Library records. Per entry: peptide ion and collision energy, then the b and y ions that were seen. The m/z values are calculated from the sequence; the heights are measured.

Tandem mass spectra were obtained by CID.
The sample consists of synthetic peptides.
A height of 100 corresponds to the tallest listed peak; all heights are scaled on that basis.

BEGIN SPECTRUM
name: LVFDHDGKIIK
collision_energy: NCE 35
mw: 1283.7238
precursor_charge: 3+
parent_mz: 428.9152
       MZ Abundance annotation
=============================
   130.60         2    y2(2+)
   147.11         4        y1
   187.14         1    y3(2+)
   213.16       100        b2
   251.19         1    y4(2+)
   260.20         3        y2
   279.70        89    y5(2+)
   306.66         1    b5(2+)
   337.22         2    y6(2+)
   360.23         3        b3
   364.17         3    b6(2+)
   373.28         8        y3
   392.68         1    b7(2+)
   456.73         2    b8(2+)
   463.26        17    y8(2+)
   475.26         4        b4
   501.38         1        y4
   513.27         5    b9(2+)
   558.40         7        y5
   569.82        11   b10(2+)
   586.33        93   y10(2+)
   612.31         1        b5
   673.42         5        y6
   727.34        33        b6
   784.36         1        b7
   810.48         2        y7
   912.46         1        b8
   925.51         1        y8
  1025.54         2        b9
  1072.58         1        y9
END SPECTRUM

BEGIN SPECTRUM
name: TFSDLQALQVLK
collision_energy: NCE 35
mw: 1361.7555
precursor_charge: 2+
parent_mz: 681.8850
       MZ Abundance annotation
=============================
   249.12        21        b2
   260.20        12        y2
   336.16         4        b3
   336.23         4    y6(2+)
   359.27        24        y3
   400.26         1    y7(2+)
   451.18         9        b4
   487.32        66        y4
   514.31         1    y9(2+)
   557.83        11   y10(2+)
   564.27        22        b5
   600.41        34        y5
   631.36         4   y11(2+)
   671.45        55        y6
   692.33         8        b6
   763.36        17        b7
   799.50        62        y7
   876.45        33        b8
   912.59        19        y8
  1004.50        17        b9
  1027.61        17        y9
  1103.57        20       b10
  1114.65       100       y10
  1216.66        40       b11
  1261.72         1       y11
END SPECTRUM

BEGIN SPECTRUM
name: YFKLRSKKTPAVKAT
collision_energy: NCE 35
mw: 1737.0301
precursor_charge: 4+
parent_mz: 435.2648
       MZ Abundance annotation
=============================
   160.10         1    y3(2+)
   191.10         1        y2
   209.64         1    y4(2+)
   220.12         1    b3(2+)
   276.66         1    b4(2+)
   293.68        42    y6(2+)
   311.14         5        b2
   315.20         1    y9(3+)
   319.20         2        y3
   344.21         8    y7(2+)
   344.21         8   y10(3+)
   351.22        12    b8(3+)
   354.71         2    b5(2+)
   384.90        15    b9(3+)
   396.25         4   y11(3+)
   417.25         4   b10(3+)
   418.27         8        y4
   439.23         1        b3
   462.28         9    b7(2+)
   472.30         1    y9(2+)
   473.95         2   b12(3+)
   476.64        44   y13(3+)
   489.30         8        y5
   515.82         1   y10(2+)
   516.65        11   b13(3+)
   526.32       100    b8(2+)
   540.33        28   b14(3+)
   552.32         1        b4
   576.85        17    b9(2+)
   586.36        20        y6
   593.87         1   y11(2+)
   625.37         1   b10(2+)
   650.41         1   y12(2+)
   660.89         1   b11(2+)
   687.40         1        y7
   708.42         1        b5
   710.43         5   b12(2+)
   714.46         1   y13(2+)
   774.47         1   b13(2+)
   787.99         1   y14(2+)
   795.45         1        b6
   815.50         1        y8
   923.55         4        b7
   943.59         1        y9
  1051.64         1        b8
END SPECTRUM

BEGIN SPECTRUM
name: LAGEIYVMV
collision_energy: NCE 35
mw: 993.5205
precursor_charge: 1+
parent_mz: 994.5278
       MZ Abundance annotation
=============================
   348.20         1        y3
   371.19         3        b4
   484.28         4        b5
   511.26         2        y4
   624.34         2        y5
   647.34        15        b6
   746.41        68        b7
   753.39         1        y6
   810.41         4        y7
   877.45       100        b8
   881.44         2        y8
END SPECTRUM

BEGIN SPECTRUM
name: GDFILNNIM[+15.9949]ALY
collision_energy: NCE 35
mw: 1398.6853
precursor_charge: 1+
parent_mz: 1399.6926
       MZ Abundance annotation
=============================
   433.21         1        b4
   513.24         1        y4
   546.29         1        b5
   626.32         1        y5
   660.34         1        b6
   740.36         7        y6
   774.38         3        b7
   854.41         4        y7
   887.46        11        b8
   967.49         7        y8
  1034.50         8        b9
  1080.58         1        y9
  1105.53        28       b10
  1218.62       100       b11
  1227.64         1       y10
END SPECTRUM

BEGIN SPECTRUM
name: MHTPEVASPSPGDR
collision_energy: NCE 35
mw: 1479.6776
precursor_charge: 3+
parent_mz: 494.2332
       MZ Abundance annotation
=============================
   175.12         2        y1
   222.61         3    y4(2+)
   266.13         1    y5(2+)
   269.11         5        b2
   290.15         1        y2
   314.66        71    y6(2+)
   347.17         3        y3
   348.16         4    b6(2+)
   358.17        37    y7(2+)
   370.15        10        b3
   383.68        29    b7(2+)
   393.69         6    y8(2+)
   427.20       100    b8(2+)
   443.22         2    y9(2+)
   444.22        20        y4
   467.21        12        b4
   475.72        10    b9(2+)
   519.24        12   b10(2+)
   531.25        10        y5
   556.27         1   y11(2+)
   567.77         1   b11(2+)
   596.25         4        b5
   596.28         4   b12(2+)
   606.80         2   y12(2+)
   628.30        81        y6
   653.79         1   b13(2+)
   695.32        11        b6
   715.34        17        y7
   766.36        21        b7
   786.37         2        y8
   853.39        28        b8
   885.44         1        y9
   950.44         1        b9
  1037.47         1       b10
END SPECTRUM

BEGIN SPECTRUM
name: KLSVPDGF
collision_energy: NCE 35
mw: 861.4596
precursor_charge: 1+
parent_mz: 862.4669
       MZ Abundance annotation
=============================
   242.19         1        b2
   329.22         1        b3
   338.13         2        y3
   428.29        87        b4
   435.19       100        y4
   525.34         2        b5
   534.26        17        y5
   621.29         5        y6
   640.37        83        b6
   697.39        16        b7
   734.37        10        y7
END SPECTRUM

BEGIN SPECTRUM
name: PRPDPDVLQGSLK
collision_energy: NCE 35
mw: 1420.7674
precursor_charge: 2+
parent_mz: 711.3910
       MZ Abundance annotation
=============================
   254.16        12        b2
   260.20         1        y2
   323.20         1    y6(2+)
   339.66         1    b6(2+)
   347.23         1        y3
   351.21         1        b3
   389.20         1    b7(2+)
   404.25         5        y4
   445.74         1    b8(2+)
   466.24       100        b4
   478.77         1    y9(2+)
   509.77         2    b9(2+)
   532.31         4        y5
   536.29         1   y10(2+)
   538.28         2   b10(2+)
   563.29         1        b5
   581.80         3   b11(2+)
   584.81         1   y11(2+)
   638.34         2   b12(2+)
   645.39         6        y6
   662.86         2   y12(2+)
   678.32        20        b6
   744.46        19        y7
   777.39         7        b7
   859.49         1        y8
   890.47         9        b8
   956.54        98        y9
  1018.53         9        b9
  1071.57         1       y10
  1075.55         2       b10
  1162.59         3       b11
  1168.62        17       y11
  1275.67         8       b12
END SPECTRUM